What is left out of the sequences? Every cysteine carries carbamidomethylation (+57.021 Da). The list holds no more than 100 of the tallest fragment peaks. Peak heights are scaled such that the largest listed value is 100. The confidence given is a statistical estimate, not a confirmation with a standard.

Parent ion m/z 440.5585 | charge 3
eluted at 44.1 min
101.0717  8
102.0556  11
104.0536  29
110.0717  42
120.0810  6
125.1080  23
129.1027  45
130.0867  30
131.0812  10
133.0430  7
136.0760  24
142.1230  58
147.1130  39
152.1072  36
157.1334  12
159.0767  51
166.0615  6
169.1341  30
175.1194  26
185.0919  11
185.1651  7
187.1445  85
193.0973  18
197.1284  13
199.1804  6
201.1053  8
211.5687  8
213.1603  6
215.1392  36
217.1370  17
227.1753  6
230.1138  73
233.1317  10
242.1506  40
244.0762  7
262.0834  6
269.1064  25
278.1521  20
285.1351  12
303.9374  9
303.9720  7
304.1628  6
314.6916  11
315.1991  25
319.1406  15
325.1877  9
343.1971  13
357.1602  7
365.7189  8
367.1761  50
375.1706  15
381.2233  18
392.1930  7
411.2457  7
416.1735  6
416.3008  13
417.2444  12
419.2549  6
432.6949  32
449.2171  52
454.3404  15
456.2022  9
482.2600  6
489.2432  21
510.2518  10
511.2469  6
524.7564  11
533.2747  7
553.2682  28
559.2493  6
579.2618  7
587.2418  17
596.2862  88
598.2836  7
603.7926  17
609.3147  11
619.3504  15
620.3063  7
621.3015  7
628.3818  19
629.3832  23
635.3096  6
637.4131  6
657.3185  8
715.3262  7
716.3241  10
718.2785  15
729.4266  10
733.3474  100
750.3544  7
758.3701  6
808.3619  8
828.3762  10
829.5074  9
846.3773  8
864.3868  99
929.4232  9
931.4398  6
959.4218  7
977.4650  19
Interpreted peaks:
m/z 147.1130: y1
m/z 278.1521: y2
m/z 392.1930: y3
m/z 449.2171: y4
m/z 596.2862: y5
m/z 733.3474: y6
m/z 367.1761: y6++
m/z 864.3868: y7
m/z 432.6949: y7++
m/z 977.4650: y8
m/z 489.2432: y8++
m/z 524.7564: y9++
m/z 553.2682: y10++
m/z 603.7926: y11++
m/z 215.1392: b2
m/z 343.1971: b4
m/z 129.1027: y1-H2O
m/z 130.0867: y1-NH3
m/z 375.1706: y3-NH3
m/z 579.2618: y5-NH3
m/z 716.3241: y6-NH3
m/z 197.1284: b2-H2O
m/z 325.1877: b4-H2O
m/z 187.1445: a2
m/z 131.0812: internal TG-CO
m/z 159.0767: internal TG
m/z 230.1138: internal TGA
m/z 242.1506: internal GAI
m/z 269.1064: internal MH
m/z 285.1351: internal HF
m/z 319.1406: internal FGN
m/z 416.1735: internal MHF
m/z 456.2022: internal HFGN
m/z 104.0536: immonium M
m/z 110.0717: immonium H
m/z 120.0810: immonium F
What it could be:
* LTGAIMHFGNMK, probability 0.99
PTMs: none; Precursor error: +0.8 ppm; Bond coverage: 11 of 11; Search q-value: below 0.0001; Precursor neutral mass: 1318.654 Da

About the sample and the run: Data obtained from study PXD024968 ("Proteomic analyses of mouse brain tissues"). In terms of species, the sample is from Mus musculus. Protease used: trypsin. Fragmentation by HCD; spectra measured on Q Exactive HF.